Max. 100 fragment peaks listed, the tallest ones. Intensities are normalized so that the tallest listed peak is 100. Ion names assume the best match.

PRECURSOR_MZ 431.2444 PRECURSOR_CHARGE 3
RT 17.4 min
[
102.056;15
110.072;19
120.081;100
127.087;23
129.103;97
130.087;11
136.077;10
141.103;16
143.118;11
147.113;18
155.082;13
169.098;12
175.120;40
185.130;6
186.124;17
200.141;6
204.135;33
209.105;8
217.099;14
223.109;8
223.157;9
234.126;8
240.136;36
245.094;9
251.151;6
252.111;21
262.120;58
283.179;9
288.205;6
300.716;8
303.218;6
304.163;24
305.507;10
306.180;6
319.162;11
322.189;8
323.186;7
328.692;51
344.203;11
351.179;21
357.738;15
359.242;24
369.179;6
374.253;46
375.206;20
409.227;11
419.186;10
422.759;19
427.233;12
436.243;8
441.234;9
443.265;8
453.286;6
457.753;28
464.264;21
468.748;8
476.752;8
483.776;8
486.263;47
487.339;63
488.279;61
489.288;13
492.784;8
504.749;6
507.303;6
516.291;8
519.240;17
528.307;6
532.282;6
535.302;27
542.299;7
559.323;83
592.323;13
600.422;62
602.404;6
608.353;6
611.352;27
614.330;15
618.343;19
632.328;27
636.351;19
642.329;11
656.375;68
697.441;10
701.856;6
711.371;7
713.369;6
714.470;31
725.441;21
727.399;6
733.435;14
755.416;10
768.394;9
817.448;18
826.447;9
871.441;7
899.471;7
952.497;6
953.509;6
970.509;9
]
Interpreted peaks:
102.056 → imm(E)
110.072 → imm(H)
175.120 → y1
252.111 → b3
288.205 → y2
323.186 → a4
328.692 → y6^2
351.179 → b4
359.242 → y3
369.179 → int PAEA
464.264 → b5
507.303 → a6
535.302 → b6
542.299 → y5-NH3
559.323 → y5
608.353 → a7
618.343 → b7-H2O
636.351 → b7
656.375 → y6
Peptide: GGHVLATPAEAIR
ID confidence: very high, 99%
Theoretical neutral mass: 1290.7044 Da
Explained intensity: 25%
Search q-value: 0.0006
Measured neutral mass: 1290.711 Da
Order not fixed by the main ion series: G1-H3, A9-E10
Probable second peptide in the scan: EKPMKGEVIAVGPGKLAEDGK, 5+, precursor 431.44. Ions: y1 147.113, y2 204.135, y3 319.162, y6 632.328, y8 817.448, b8 899.471

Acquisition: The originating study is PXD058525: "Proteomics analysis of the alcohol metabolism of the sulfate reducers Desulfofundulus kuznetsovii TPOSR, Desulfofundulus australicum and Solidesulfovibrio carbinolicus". Conditions of this sample: material: cells; genotype: wild type; treatment: electron donor: methanol; dose: 20 mM; medium: sulfate basal medium with cobalt and vitamin B12; time: mid-exponential phase. The proteins underwent trypsin digestion. Peptides were fragmented with HCD and the spectra were recorded on Orbitrap Exploris 480.